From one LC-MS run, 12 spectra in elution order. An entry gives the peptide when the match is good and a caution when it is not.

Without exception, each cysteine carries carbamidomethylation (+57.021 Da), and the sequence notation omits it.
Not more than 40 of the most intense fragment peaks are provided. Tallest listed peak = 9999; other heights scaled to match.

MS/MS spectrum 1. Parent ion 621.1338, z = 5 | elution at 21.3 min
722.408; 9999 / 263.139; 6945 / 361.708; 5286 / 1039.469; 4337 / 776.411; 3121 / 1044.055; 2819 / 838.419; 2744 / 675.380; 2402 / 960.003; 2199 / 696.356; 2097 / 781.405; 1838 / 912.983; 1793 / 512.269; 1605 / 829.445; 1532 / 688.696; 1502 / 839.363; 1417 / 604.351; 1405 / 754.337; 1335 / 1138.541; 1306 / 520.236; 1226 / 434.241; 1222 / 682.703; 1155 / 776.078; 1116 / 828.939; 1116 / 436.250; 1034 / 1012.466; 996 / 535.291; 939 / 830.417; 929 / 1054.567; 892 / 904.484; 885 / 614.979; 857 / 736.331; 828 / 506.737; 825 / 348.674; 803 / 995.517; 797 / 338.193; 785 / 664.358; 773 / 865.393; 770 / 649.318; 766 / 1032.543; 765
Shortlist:
1) VAAPPPAATPAAPAPAAEKPVEKPGHQVTSPF, 90%
Calculated mass: 3100.6346 Da
From protein: Biotin carboxyl carrier protein of acetyl-CoA carboxylase (accB, Q1D0B8)
Measured neutral mass: 3100.633 Da
Peak identities: 263.139 (y2) | 434.241 (int(PPPAA)) | 436.250 (b5) | 604.351 (b7) | 675.380 (b8) | 696.356 (y20^3+) | 776.078 (y23^3+) | 960.003 (y18^2+) | 995.517 (y19^2+) | 1044.055 (y20^2+)

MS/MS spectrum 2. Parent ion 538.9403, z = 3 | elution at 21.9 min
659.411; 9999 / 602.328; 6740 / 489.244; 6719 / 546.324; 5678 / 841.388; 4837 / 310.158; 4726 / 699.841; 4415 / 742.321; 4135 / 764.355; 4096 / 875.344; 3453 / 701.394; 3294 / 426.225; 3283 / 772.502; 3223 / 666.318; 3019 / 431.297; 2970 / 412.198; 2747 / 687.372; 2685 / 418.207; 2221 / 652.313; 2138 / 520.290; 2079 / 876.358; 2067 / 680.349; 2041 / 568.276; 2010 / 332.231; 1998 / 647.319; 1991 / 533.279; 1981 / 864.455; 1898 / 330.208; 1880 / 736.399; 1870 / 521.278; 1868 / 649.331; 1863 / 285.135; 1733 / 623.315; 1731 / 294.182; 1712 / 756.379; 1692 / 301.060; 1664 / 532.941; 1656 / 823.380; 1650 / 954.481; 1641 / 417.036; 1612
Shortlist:
1) EANLQEASAVIAENR, 75%
Measured neutral mass: 1613.799 Da
Peak identities: 418.207 (y3) | 489.244 (y4) | 521.278 (y10-H2O^2+) | 532.941 (prec-H2O^3+) | 533.279 (prec-H2O^3+ iso1) | 602.328 (y5) | 701.394 (y6)

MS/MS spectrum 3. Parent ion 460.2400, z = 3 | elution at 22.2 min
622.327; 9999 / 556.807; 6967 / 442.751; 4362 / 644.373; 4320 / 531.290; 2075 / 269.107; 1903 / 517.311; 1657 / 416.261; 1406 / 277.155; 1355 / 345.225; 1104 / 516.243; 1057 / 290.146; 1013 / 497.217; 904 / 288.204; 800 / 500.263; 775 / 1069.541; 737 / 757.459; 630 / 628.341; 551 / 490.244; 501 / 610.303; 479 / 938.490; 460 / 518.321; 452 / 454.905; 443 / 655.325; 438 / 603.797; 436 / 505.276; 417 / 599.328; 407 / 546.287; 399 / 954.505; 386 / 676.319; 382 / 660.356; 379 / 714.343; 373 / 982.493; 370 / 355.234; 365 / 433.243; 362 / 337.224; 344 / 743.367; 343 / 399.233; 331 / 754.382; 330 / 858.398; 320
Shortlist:
1) QIIFDDETQIR via the M+1 peak, 90%
Calculated mass: 1376.6936 Da
Measured neutral mass: 1377.698 Da (M+1 peak)
Peak identities: 288.204 (y2) | 337.224 (b3-H2O) | 355.234 (b3) | 399.233 (y3-NH3) | 416.261 (y3) | 517.311 (y4) | 599.328 (b5-H2O) | 628.341 (y5-H2O) | 714.343 (b6-H2O) | 743.367 (y6-H2O) | 858.398 (y7-H2O)

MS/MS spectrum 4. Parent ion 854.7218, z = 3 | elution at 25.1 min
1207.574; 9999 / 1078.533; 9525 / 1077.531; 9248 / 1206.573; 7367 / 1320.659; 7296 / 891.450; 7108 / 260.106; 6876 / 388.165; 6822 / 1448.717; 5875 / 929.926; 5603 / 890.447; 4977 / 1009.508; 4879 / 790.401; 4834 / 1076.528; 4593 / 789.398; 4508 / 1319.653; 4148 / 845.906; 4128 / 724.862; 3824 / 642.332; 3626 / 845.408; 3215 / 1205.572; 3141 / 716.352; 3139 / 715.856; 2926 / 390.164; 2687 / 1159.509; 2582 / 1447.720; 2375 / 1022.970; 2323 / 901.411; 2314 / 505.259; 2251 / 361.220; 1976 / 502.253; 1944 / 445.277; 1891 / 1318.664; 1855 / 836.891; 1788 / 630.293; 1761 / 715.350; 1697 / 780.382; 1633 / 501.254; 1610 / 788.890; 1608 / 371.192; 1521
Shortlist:
1) MLN[Deamidated]GTWGGTMCLTEPHAGSDVGAAK, 85%
2) MLNGTWGGTMCLTEPHAGSDVGAAK via the M+1 peak, 5%
Deamidation and a 13C precursor both add about 1 Da.
Calculated mass: 2561.1349 Da
Measured neutral mass: 2561.144 Da
Peak identities under the best match: 445.277 (y5) | 505.259 (y11^2+) | 901.411 (y18^2+) | 929.926 (y19^2+) | 1009.508 (y11) | 1022.970 (y20^2+) | 1159.509 (y23^2+)

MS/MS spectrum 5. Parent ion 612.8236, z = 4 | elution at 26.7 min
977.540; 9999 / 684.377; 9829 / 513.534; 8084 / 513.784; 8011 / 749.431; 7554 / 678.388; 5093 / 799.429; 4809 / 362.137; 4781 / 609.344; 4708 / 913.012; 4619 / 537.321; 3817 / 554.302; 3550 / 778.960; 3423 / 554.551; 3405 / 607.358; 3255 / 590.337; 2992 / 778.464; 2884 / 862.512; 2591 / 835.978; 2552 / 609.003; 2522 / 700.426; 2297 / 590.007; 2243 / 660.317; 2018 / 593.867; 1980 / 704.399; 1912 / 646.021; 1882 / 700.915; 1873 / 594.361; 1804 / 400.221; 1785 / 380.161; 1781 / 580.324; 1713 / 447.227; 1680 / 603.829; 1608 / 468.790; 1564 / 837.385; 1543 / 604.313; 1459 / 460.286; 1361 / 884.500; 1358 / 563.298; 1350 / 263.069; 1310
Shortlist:
1) FSYPEGPN[Deamidated]GVNVLHVPVNRPVR, 75%
2) FSYPEGPNGVN[Deamidated]VLHVPVNRPVR, 10%
Same sequence; the site is what is uncertain.
From protein: cytochrome-c oxidase (coxB, Q1CZF2)
Measured neutral mass: 2447.265 Da
Peak identities under the best match: 380.161 (b3-H2O) | 460.286 (y8-NH3^2+) | 468.790 (y8^2+) | 513.534 (y19^4+) | 513.784 (y19^4+ iso1) | 537.321 (y9^2+) | 554.302 (y20^4+) | 554.551 (y20^4+ iso1) | 590.007 (y16^3+) | 590.337 (y16^3+ iso1) | 593.867 (y10^2+) | 609.003 (y17^3+) | 684.377 (y19^3+) | 700.426 (y12^2+) | 778.464 (y14^2+) | 778.960 (y14^2+ iso1) | 835.978 (y15^2+) | 884.500 (y16^2+) | 913.012 (y17^2+) | 977.540 (y18^2+)

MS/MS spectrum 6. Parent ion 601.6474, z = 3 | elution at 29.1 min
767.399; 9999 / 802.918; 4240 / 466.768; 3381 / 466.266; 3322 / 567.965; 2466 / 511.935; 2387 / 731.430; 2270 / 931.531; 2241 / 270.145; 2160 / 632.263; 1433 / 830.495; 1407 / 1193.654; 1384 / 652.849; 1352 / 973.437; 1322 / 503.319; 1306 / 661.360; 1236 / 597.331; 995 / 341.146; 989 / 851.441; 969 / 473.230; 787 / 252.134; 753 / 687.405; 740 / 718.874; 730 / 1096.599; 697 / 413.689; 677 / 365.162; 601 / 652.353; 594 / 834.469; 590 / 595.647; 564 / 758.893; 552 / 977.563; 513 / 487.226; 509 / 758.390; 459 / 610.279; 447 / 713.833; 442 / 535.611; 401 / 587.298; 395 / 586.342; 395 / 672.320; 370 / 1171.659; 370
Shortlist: no confident match
Measured neutral mass: 1801.920 Da

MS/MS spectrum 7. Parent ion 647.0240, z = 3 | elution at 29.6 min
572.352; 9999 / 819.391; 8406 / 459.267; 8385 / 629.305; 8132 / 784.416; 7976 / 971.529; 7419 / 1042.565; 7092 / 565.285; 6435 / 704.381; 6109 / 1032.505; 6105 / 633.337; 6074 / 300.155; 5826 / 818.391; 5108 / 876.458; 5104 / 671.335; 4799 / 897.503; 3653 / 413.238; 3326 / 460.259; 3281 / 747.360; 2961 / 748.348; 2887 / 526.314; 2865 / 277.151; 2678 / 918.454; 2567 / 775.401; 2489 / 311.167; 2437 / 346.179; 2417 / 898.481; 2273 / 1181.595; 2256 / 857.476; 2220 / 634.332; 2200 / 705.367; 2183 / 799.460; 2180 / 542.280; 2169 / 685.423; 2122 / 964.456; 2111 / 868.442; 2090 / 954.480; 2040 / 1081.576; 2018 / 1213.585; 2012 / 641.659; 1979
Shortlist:
1) NKEGLELLANGN[Deamidated]IILNGR, 55%
2) NKEGLELLAN[Deamidated]GNIILNGR, 35%
Same sequence; the site is what is uncertain.
Measured neutral mass: 1938.050 Da
Peak identities under the best match: 300.155 (int(EGL)) | 346.179 (y3) | 413.238 (int(GLEL)) | 459.267 (y4) | 572.352 (y5) | 671.335 (b6) | 784.416 (b7) | 857.476 (y8) | 897.503 (b8) | 971.529 (y9) | 1042.565 (y10)

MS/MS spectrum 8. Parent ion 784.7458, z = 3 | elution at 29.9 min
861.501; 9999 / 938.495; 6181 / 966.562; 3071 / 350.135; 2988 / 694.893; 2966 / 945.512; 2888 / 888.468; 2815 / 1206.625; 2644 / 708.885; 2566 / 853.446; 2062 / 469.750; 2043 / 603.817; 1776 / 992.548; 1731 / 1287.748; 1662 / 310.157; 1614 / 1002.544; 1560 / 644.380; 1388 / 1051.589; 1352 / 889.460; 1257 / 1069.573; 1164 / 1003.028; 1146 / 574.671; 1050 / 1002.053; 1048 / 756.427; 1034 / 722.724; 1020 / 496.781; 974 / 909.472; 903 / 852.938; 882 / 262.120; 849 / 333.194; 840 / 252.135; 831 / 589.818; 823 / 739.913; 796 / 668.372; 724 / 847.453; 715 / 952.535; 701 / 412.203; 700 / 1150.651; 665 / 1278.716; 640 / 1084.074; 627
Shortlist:
1) GEYLGK[Biotin]TVQVIPHVTDEIK, 40%
Measured neutral mass: 2351.216 Da
Peak identities: 350.135 (b3) | 469.750 (y8^2+) | 668.372 (y16^3+) | 722.724 (y17^3+) | 739.913 (y13^2+) | 938.495 (y8) | 945.512 (y15^2+) | 1002.053 (y16^2+) | 1051.589 (y9) | 1150.651 (y10) | 1278.716 (y11)

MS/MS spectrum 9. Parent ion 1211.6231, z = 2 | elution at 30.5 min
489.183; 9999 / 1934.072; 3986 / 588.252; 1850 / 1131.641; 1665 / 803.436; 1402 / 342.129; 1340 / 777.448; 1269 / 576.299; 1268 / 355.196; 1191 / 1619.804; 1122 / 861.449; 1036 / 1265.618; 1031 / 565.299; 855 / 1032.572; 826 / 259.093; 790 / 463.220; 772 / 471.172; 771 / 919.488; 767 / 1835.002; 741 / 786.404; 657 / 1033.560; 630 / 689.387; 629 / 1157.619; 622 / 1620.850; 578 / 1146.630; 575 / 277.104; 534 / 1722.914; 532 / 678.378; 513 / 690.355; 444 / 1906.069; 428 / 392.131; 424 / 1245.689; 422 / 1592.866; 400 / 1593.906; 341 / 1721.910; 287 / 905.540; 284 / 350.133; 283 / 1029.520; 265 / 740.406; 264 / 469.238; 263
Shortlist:
1) IIDYALNPEKPPQIEIVPDEE, 95%
2) IIDYALNPEKPPQLEIVPDEE, 5%
Leucine and isoleucine cannot be told apart here.
Calculated mass: 2421.2315 Da
Measured neutral mass: 2421.232 Da
Peak identities under the best match: 259.093 (y2-H2O) | 277.104 (y2) | 342.129 (int(PDE)) | 350.133 (int(DYA)) | 355.196 (int(PEK)) | 392.131 (y3) | 463.220 (int(IDYA)) | 469.238 (int(NPEK)) | 471.172 (y4-H2O) | 489.183 (y4) | 565.299 (int(PPQIE)) | 576.299 (b5) | 588.252 (y5) | 678.378 (int(PPQIEI)) | 689.387 (b6) | 740.406 (b13^2+) | 786.404 (b7-NH3) | 803.436 (b7) | 861.449 (b15^2+) | 1029.520 (b9) | 1157.619 (b10) | 1265.618 (y11) | 1592.866 (b14) | 1619.804 (y14) | 1721.910 (b15) | 1722.914 (b15 iso1) | 1835.002 (b16) | 1906.069 (a17) | 1934.072 (b17)

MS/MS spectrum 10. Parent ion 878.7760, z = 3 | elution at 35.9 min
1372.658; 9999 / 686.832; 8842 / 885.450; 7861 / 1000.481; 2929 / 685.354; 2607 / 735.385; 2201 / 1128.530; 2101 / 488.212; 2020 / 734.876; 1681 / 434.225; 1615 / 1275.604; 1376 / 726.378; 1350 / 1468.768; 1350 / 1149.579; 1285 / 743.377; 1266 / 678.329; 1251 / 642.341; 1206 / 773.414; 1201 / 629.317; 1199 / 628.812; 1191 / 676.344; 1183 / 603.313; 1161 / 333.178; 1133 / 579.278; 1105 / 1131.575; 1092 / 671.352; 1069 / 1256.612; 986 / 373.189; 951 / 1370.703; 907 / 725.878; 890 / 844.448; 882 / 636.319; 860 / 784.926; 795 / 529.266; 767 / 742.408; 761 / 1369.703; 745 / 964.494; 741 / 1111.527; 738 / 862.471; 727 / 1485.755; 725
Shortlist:
1) TVSSFVGLATGELPFQDPK[Biotin]TGEK, 40%
Measured neutral mass: 2633.306 Da
Peak identities: 333.178 (y3) | 373.189 (int(PFQ)) | 434.225 (y4) | 488.212 (int(PFQD)) | 603.313 (b6-H2O) | 686.832 (y10^2+) | 743.377 (y11^2+) | 773.414 (b8-H2O) | 862.471 (b9) | 885.450 (y6) | 1000.481 (y7) | 1128.530 (y8) | 1131.575 (b12-H2O) | 1149.579 (b12) | 1275.604 (y9) | 1372.658 (y10) | 1485.755 (y11)

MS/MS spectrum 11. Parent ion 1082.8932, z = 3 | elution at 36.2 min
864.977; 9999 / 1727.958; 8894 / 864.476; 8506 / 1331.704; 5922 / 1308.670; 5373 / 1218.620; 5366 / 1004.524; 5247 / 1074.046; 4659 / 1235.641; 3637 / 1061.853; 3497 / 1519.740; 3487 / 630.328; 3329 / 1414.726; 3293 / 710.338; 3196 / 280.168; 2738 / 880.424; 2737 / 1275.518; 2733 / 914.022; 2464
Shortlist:
1) IGMTQVFNDEGNLVPVTVIDVGTCQVVGKR via the M+1 peak, 60%
Measured neutral mass: 3245.658 Da (M+1 peak)
Peak identities: 630.328 (b6) | 864.476 (y16^2+) | 864.977 (y16^2+ iso1) | 914.022 (y17^2+) | 1004.524 (y9) | 1218.620 (y11) | 1308.670 (y24^2+) | 1331.704 (y12) | 1727.958 (y16)

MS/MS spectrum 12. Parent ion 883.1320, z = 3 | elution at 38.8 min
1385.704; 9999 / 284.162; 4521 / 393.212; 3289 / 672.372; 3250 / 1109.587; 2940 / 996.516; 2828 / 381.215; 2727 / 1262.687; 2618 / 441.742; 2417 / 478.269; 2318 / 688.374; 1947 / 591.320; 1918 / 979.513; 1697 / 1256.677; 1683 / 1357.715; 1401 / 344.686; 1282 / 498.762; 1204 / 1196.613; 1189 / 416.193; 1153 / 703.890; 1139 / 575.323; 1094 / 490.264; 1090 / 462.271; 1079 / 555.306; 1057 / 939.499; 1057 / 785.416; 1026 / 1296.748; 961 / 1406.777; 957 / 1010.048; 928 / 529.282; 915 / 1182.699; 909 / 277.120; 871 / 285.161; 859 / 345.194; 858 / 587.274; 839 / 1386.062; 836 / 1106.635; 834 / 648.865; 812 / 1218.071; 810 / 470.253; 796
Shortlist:
1) RGSDIPELAGLFEPPPAVEPPPPPPA, 90%
Calculated mass: 2646.3694 Da
From protein: MJ0042 family finger-like domain protein (MXAN_5723, Q1D0G2)
Measured neutral mass: 2646.374 Da
Peak identities: 277.120 (int(FE)) | 284.162 (y3) | 381.215 (y4) | 416.193 (b4) | 462.271 (int(PPPAV)) | 470.253 (b9^2+) | 478.269 (y5) | 498.762 (b10^2+) | 529.282 (b5) | 555.306 (b11^2+) | 575.323 (y6) | 591.320 (int(PPPAVE)) | 672.372 (y7) | 939.499 (b9) | 979.513 (b19-H2O^2+) | 996.516 (b10) | 1109.587 (b11) | 1256.677 (b12) | 1262.687 (y13) | 1357.715 (a13) | 1385.704 (b13)

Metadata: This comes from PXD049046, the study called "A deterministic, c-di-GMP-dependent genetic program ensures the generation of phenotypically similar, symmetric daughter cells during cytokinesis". organism=Myxococcus xanthus. Recorded for this sample: material: cells; treatment: biotin 100 µM and cephalexin 35 µg/ml; time: 4 h; medium: 1% CTT liquid medium; extract: streptavidin enrichment of biotinylated proteins, on-bead tryptic digest. The proteins had been digested by trypsin. Mass spectrometer: Orbitrap Exploris 480. Fragmentation method: HCD.